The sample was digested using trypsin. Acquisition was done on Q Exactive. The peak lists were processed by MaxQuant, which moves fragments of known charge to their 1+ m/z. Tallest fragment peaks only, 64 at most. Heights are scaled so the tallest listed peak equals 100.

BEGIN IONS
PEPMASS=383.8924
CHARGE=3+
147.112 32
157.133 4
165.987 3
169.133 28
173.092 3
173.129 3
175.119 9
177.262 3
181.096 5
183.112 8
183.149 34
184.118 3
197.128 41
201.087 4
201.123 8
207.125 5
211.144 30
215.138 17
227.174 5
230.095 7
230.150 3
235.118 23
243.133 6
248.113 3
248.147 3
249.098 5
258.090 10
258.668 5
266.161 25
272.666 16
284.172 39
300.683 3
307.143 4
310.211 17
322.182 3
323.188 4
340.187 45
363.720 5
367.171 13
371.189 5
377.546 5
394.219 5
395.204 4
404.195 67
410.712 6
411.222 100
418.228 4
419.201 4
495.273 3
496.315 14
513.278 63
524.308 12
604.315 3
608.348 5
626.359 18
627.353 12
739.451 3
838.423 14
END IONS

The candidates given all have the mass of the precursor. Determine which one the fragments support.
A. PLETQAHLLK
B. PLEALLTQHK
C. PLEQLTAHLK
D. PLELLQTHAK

Option B, PLEALLTQHK.

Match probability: 99%
Marked peaks: y1 (147.112) | y2 (284.172) | y4 (513.278) | y5 (626.359) | y6 (739.451) | b2 (211.144) | b3 (340.187) | b4 (411.222) | b5 (524.308) | y2-H2O (266.161) | y3-H2O (394.219) | y3-NH3 (395.204) | y5-H2O (608.348) | a2 (183.149) | a5 (496.315) | internal-EA-CO (173.092) | internal-LT-H2O (197.128) | internal-EA (201.087) | internal-LT (215.138) | internal-LL (227.174) | internal-LE (243.133) | internal-TQH (367.171)